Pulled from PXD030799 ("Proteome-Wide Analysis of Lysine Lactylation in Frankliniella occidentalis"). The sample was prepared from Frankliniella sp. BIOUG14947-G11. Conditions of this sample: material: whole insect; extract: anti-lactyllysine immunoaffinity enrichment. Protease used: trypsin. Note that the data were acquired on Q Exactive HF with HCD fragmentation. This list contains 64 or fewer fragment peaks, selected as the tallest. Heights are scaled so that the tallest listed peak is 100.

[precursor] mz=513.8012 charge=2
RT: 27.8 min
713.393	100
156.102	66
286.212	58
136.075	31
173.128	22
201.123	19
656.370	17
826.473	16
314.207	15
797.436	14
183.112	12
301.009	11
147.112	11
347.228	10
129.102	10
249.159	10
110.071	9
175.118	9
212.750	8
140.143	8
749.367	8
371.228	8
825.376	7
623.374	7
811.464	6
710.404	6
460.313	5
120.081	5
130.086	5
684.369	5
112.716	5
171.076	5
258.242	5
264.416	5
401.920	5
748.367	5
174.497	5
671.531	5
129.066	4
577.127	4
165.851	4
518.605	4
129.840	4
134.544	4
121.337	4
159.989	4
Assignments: y1 at 175.118, y7 at 713.393, y8 at 826.473, b2 at 314.207, b3 at 371.228, a1 at 173.128, a2 at 286.212
Rank 1: K[+72.0211]LGPTSPVR (high)
Chemical formula: C45H79N13O14; Calculated monoisotopic mass: 1025.5869 Da; Precursor error: +0.9 ppm; Matched intensity: 39%; Bonds covered: 4 of 8; Observed mass: 1025.588 Da; Residues the ladder does not order: P4-V8